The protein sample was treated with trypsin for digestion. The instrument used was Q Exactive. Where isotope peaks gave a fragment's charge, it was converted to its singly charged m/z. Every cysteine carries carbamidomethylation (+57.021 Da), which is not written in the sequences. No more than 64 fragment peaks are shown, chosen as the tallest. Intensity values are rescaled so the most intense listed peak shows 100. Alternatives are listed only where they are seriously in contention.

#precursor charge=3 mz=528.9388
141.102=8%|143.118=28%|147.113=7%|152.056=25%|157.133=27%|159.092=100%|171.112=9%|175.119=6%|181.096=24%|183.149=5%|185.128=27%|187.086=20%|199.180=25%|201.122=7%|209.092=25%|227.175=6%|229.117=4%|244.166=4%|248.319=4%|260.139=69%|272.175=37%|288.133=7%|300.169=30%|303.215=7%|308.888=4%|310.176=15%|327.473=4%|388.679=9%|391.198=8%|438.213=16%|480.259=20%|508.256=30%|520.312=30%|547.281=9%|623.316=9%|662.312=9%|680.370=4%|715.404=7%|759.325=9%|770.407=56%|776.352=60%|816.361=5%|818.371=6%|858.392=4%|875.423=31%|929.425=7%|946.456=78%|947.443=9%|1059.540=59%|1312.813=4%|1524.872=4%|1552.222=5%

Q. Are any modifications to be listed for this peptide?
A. No.

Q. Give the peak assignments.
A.
147.113,y1
303.215,y2
547.281,y4
662.312,y5
776.352,y6
388.679,y6 2+
875.423,y7
438.213,y7 2+
946.456,y8
1059.540,y9
623.316,y10 2+
759.325,y6-NH3
858.392,y7-NH3
929.425,y8-NH3
209.092,b2-H2O
508.256,b4-H2O
143.118,int AV-CO
157.133,int IA-CO
171.112,int AV
185.128,int IA
272.175,int LW-CO
300.169,int LW
159.092,imm. W

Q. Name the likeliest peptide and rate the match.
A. EPLWIAVNDEDRK
ID confidence: very high

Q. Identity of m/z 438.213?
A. That peak, m/z 438.213, is y7 2+: the last 7 residues (VNDEDRK), charge 2+.

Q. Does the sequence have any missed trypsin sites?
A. 1 altogether: after R12.